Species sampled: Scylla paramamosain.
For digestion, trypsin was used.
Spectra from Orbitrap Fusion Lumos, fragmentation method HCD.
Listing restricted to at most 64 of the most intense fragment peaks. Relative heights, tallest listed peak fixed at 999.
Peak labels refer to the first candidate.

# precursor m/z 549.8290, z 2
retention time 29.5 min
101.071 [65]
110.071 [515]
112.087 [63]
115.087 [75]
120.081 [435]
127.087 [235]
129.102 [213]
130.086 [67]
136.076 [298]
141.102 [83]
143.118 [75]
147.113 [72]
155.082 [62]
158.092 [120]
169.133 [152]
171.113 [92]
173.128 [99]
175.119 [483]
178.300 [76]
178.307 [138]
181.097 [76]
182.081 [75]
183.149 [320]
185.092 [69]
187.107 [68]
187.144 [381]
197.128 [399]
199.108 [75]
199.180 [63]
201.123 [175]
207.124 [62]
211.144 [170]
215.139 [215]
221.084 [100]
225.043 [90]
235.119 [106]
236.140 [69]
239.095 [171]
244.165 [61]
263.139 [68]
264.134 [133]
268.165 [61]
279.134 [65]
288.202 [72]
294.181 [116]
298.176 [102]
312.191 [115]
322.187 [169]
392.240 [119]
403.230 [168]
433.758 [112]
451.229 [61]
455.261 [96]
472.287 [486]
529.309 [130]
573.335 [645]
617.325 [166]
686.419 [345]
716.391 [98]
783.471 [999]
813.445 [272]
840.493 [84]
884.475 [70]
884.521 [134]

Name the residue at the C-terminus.
Arginine, symbol R.

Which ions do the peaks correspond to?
{"imm R-NH3": 112.087, "y1-NH3+": 158.092, "int. TP-CO": 171.113, "int. IS-CO": 173.128, "y1+": 175.119, "int. TP-H2O": 181.097, "int. PI-CO": 183.149, "a2+": 187.144, "b2-H2O+": 197.128, "int. TP": 199.108, "int. IS": 201.123, "int. PI": 211.144, "b2+": 215.139, "int. TPI-H2O": 294.181, "b3-H2O+": 298.176, "int. TPI": 312.191, "y7++": 392.240, "y8-H2O++": 433.758, "y4-NH3+": 455.261, "y4+": 472.287, "y5+": 573.335, "y6+": 686.419, "y7+": 783.471, "y8+": 884.521}

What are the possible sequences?
1) LTTPITPISR (prob. 99%)

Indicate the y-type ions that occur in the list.
y1, y4, y5, y6, y7 and y8.

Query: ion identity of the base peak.
The peak at m/z 783.471 is assigned to y7+, which represents the last 7 residues (PITPISR), charge 1+.

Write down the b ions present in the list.
b2.